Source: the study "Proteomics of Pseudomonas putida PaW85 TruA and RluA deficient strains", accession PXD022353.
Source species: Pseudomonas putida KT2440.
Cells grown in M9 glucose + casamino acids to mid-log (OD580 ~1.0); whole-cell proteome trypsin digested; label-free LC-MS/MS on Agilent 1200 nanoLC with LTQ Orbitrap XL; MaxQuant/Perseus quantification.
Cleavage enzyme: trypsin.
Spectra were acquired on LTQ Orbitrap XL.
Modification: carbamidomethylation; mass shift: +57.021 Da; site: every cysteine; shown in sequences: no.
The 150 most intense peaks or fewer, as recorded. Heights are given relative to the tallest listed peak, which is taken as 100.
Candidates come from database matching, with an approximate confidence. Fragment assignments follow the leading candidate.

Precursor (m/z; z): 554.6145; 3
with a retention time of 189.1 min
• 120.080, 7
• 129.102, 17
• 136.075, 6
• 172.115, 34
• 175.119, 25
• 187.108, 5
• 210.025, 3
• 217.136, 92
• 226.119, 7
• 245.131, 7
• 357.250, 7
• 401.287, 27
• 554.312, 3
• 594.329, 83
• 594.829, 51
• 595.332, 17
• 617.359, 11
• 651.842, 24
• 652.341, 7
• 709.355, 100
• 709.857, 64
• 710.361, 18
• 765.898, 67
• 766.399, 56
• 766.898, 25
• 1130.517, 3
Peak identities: 175.119 = y1; 401.287 = y3; 617.359 = y5; 594.329 = y9++; 651.842 = y10++; 709.355 = y11++; 765.898 = y12++; 245.131 = b2; 217.136 = a2; 594.829 = y9++ 13C; 595.332 = y9++ 13C2; 652.341 = y10++ 13C; 709.857 = y11++ 13C; 710.361 = y11++ 13C2; 766.399 = y12++ 13C; 766.898 = y12++ 13C2
Peptide call: MLDDLRWDTDLIR [0.99]
Precursor error: -1.6 ppm | Cleavages seen: 7 of 12 | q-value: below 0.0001 | Stretches of unproven order: L5-D8, T9-D10